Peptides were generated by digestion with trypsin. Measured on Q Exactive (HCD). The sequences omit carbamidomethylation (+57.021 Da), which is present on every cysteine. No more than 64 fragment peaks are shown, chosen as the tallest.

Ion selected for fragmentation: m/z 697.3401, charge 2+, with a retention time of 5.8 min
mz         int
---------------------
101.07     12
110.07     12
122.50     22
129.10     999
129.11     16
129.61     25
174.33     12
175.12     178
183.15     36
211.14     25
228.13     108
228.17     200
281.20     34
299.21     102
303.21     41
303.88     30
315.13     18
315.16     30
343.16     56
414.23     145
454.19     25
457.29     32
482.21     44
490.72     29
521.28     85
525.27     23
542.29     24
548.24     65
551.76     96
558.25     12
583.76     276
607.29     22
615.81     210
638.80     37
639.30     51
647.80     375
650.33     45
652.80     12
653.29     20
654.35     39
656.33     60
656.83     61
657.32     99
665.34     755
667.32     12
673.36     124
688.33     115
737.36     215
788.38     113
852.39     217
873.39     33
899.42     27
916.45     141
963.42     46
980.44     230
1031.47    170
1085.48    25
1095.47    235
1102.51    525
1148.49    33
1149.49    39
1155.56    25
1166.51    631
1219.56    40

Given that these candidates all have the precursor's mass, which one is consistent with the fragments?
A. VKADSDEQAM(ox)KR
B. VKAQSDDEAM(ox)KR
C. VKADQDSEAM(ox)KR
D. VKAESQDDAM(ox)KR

C - VKADQDSEAM(ox)KR.

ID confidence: confident
Fragment annotation: y1 at 175.12; y2 at 303.21; y4 at 521.28; y5 at 650.33; y6 at 737.36; y7 at 852.39; y8 at 980.44; y8(2+) at 490.72; y9 at 1095.47; y9(2+) at 548.24; y10 at 1166.51; y10(2+) at 583.76; y11(2+) at 647.80; b2 at 228.17; b3 at 299.21; b4 at 414.23; b5 at 542.29; b6 at 657.32; b8 at 873.39; b11 at 1219.56; y4-64 at 457.29; y6-64 at 673.36; y7-64 at 788.38; y8-64 at 916.45; y8-17 at 963.42; y8-17(2+) at 482.21; y9-64 at 1031.47; y10-64 at 1102.51; y10-18 at 1148.49; y10-17 at 1149.49; y10-64(2+) at 551.76; y11-64(2+) at 615.81; y11-18(2+) at 638.80; y11-17(2+) at 639.30; b2-17 at 211.14; b3-18 at 281.20; b5-17 at 525.27; b11-64 at 1155.56; precursor-64(2+) at 665.34; precursor-18(2+) at 688.33; ADQ internal at 315.13; KAD internal at 315.16; Imm-Q at 101.07